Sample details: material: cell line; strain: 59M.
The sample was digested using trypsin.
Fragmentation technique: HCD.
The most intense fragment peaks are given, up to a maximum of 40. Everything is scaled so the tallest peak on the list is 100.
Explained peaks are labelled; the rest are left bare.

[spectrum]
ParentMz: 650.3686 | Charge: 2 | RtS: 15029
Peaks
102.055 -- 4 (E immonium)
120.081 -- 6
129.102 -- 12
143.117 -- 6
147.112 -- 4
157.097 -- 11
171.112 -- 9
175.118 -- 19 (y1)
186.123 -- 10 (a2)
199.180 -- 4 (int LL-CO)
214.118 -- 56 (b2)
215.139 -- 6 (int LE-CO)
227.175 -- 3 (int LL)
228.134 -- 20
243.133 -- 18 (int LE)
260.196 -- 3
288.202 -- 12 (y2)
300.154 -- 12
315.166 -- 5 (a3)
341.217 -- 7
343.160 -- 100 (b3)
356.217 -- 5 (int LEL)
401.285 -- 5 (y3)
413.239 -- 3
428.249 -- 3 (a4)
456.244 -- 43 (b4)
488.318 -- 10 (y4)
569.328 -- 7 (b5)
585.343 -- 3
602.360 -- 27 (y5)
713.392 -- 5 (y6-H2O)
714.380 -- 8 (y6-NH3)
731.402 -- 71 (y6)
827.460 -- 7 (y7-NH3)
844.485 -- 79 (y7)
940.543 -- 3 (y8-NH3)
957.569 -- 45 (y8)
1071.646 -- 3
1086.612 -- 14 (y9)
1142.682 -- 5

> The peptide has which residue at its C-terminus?
R (arginine).

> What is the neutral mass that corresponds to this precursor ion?
Computed: 1298.723 Da. Method: (m/z − 1.00728) × 2.

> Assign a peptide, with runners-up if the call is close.
(+43.01)-GLELLENSLLR
Probability: 0.99

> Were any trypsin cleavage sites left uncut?
It has none.

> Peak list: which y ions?
y1, y2, y3, y4, y5, y6, y7, y8 and y9.